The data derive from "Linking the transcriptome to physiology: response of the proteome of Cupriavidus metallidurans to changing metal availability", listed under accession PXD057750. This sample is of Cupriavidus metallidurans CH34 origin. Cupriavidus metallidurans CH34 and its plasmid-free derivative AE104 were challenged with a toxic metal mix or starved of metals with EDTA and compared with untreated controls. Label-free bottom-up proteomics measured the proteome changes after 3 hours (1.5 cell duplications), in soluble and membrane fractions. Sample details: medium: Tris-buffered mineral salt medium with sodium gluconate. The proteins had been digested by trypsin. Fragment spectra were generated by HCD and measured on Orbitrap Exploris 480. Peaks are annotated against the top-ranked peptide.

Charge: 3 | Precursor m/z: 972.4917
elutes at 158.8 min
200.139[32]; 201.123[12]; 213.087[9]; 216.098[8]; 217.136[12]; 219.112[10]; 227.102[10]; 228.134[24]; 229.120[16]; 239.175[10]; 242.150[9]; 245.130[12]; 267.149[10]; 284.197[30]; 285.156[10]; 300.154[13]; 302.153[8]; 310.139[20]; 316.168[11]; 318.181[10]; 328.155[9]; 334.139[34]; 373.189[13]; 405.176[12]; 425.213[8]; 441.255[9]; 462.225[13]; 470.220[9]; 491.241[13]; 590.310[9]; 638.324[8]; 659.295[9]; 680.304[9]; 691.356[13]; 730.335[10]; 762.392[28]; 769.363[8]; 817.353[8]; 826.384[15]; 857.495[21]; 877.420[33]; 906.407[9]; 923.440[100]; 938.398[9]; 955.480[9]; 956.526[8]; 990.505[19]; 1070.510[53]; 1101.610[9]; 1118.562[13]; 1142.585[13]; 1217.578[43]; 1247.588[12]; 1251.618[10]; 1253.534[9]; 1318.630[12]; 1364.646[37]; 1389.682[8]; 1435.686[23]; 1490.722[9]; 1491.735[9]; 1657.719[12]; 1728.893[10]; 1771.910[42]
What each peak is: {"b3": 284.20, "int. VAN": 285.16, "int. LDA": 300.15, "int. AIM": 316.17, "y7-NH3²⁺": 373.19, "y4": 491.24, "y5": 590.31, "y6": 691.36, "y7": 762.39, "y8": 877.42, "y9": 990.51, "y10": 1118.56, "y12": 1318.63, "y13": 1389.68, "y14": 1490.72, "y14 isotope": 1491.74, "y17": 1771.91}
Leading candidate: VAIMAFGSMVHPALTAAEQLDATVANMR
Chance of being right: 0.90
Not ruled out: n/a
Modified residues: none; Formula: C126H207N35O38S3; Intensity explained: 27%; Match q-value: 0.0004; Observed mass: 2914.453 Da; Order not fixed by the main ion series: V1-I3, M4-H11, P12-L14, A17-E18, A25-R28
Looks chimeric with: ADFADSIDANAVHGSDAPETAAVEVAFFFPGMNVYSR, charge 4, m/z 972.95; its peaks: b3 334.14, b4 405.18, y3 425.21, y5 638.32, y6 769.36, y7 826.38, y8 923.44, y9 1070.51, y10 1217.58, y11 1364.65, y12 1435.69, b17 1657.72